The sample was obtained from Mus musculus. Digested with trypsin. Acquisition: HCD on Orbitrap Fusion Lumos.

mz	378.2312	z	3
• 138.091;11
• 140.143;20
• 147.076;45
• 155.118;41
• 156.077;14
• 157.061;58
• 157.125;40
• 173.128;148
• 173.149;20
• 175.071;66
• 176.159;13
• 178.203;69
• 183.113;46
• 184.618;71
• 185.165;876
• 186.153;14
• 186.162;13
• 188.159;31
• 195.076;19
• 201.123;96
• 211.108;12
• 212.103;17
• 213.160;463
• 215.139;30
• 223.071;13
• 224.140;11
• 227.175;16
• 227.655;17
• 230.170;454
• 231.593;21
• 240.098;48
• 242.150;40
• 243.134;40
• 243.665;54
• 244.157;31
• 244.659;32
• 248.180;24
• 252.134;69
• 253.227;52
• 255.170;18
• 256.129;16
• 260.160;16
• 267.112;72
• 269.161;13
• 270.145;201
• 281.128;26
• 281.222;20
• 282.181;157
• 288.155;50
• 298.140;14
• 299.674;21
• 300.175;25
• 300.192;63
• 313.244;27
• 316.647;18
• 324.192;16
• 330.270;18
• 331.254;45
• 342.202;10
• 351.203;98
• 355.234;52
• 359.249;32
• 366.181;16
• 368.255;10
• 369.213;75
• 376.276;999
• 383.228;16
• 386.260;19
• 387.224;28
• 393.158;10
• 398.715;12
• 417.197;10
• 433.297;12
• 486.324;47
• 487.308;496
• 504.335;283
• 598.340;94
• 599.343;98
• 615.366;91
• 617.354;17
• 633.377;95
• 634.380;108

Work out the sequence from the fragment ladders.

In neutral form, the 3+ precursor at m/z 378.2312 has a mass of 1131.672 Da.

For the y series, read from the C-terminus and start from water plus a proton (19.018):
y1 376.276: +357.258 = K(+229.16)
y2 504.335: +128.059 = Q
y3 633.377: +129.042 = E
Last y ion to whole peptide (MH+): 499.30 = a stretch of undetermined residues

b series, read from the N-terminus, beginning at a proton (1.007):
b2 213.160: +212.153 = tentatively L/I + V, order unknown
b3 300.192: +87.032 = S
b4 387.224: +87.032 = S

b 387.224 plus y 633.377 differs from the neutral mass plus two protons by 113.09 = L/I

Partial sequence: <gap 212.153>SSLEQK[TMT6plex]. Leu and Ile weigh the same, so both are written L.

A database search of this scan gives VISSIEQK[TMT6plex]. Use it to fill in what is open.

VI accounts for the 212.153 gap (calc. 212.152).
Total: 1131.670 Da calculated, 1131.672 Da from the precursor.

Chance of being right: 98%
Fragment matches: {"147.076": "internal SS-CO", "157.061": "internal SS-H2O", "173.128": "internal IS-CO", "175.071": "internal SS", "183.113": "internal IS-H2O", "185.165": "a2", "201.123": "internal IS", "213.160": "b2", "215.139": "internal IE-CO", "230.170": "intact tag", "243.134": "internal IE", "244.157": "y2-NH3(2+)", "270.145": "internal ISS-H2O", "282.181": "b3-H2O", "288.155": "internal ISS", "300.192": "b3", "359.249": "y1-NH3", "369.213": "b4-H2O", "376.276": "y1", "387.224": "b4", "417.197": "internal SSIE", "486.324": "y2-H2O", "487.308": "y2-NH3", "504.335": "y2", "615.366": "y3-H2O", "633.377": "y3"}